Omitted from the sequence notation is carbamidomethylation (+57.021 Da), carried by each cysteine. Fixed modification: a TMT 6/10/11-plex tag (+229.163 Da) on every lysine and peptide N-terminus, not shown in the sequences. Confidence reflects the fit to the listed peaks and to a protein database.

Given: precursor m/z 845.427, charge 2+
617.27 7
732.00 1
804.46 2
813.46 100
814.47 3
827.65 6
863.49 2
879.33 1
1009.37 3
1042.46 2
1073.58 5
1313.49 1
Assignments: -
First choice: no peptide assigned

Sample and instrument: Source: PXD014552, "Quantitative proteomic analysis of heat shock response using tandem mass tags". Sample from Saccharomyces cerevisiae. Expect fragment mass errors of up to 0.5 m/z.